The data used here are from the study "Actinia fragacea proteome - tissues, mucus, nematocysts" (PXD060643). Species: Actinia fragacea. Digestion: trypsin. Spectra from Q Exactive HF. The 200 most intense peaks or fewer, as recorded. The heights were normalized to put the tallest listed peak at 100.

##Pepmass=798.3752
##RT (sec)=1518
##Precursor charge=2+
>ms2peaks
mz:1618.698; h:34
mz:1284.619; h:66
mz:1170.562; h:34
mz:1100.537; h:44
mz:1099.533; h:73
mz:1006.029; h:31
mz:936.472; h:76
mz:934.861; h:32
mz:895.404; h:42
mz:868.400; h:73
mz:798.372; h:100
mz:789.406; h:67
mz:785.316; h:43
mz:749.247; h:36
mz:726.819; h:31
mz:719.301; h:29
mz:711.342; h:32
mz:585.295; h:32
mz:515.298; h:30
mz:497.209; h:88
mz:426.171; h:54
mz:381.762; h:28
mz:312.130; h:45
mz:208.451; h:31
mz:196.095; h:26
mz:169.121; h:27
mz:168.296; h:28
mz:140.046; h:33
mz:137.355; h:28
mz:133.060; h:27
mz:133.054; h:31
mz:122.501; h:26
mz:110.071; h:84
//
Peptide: SSHNAYFGATGDQLK (good, 90%)
Modified residues: none; Molecular formula: C69H102N20O24; Calculated mass: 1594.7376 Da; Precursor mass error: -1.1 ppm; Share of listed intensity explained: 52%; Cleavages seen: 6 of 14; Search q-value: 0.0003
Peaks accounted for:
- 110.071: imm(H)
- 312.130: b_3
- 426.171: b_4
- 497.209: b_5
- 711.342: y_13++
- 789.406: y_8
- 798.372: p++
- 936.472: y_9
- 1099.533: y_10
- 1100.537: y_10 isotope
- 1170.562: y_11
- 1284.619: y_12